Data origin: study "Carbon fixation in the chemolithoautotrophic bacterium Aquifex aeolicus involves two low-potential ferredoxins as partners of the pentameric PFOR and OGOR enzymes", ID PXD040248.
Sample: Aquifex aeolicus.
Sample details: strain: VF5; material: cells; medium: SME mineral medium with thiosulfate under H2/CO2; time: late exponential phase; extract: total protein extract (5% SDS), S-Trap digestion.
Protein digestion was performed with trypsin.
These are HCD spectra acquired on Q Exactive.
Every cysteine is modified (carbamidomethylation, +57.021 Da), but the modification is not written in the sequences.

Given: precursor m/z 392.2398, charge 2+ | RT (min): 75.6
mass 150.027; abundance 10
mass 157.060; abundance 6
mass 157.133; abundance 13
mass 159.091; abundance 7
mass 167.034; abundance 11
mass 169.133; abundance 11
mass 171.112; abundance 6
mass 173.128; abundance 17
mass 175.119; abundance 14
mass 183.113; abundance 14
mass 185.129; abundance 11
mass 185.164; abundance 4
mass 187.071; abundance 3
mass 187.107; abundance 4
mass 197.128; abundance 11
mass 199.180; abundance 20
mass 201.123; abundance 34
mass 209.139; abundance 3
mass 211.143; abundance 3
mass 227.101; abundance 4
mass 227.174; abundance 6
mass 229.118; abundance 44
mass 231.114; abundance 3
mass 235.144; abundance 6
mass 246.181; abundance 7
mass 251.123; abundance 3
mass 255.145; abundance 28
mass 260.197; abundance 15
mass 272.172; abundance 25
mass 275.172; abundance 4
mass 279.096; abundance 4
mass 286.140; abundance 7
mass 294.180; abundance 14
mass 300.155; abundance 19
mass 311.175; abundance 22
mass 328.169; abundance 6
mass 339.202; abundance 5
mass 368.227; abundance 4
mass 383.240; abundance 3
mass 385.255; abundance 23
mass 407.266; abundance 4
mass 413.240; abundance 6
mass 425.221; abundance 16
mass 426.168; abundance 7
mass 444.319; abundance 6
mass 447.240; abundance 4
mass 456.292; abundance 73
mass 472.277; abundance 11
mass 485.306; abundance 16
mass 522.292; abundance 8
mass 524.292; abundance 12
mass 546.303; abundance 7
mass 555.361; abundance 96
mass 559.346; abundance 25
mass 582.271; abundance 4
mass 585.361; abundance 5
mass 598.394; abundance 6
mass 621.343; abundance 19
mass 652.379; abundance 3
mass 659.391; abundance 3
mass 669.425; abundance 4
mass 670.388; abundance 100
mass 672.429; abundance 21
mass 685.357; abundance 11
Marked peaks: y1 +R 175.119 | y2 +P 272.172 | y3 +I 385.255 | y4 +A 456.292 | y5 +V 555.361 | y6 +D 670.388 | b2 +ID 229.118 | y2-NH3 255.145 | y3-NH3 368.227 | y6-H2O 652.379 | a2 201.123 | int AI-CO 157.133 | int VA 171.112 | int AI 185.129 | int IP 211.143 | int DVA 286.140
Candidates:
1) IDVAIPR - 0.99
Modifications: none
Matched intensity: 52%
Bonds covered: 6 of 6
Protein: Gamma-glutamyl phosphate reductase (proA, O67166)
Position in protein: 196-202
Organism: Aquifex aeolicus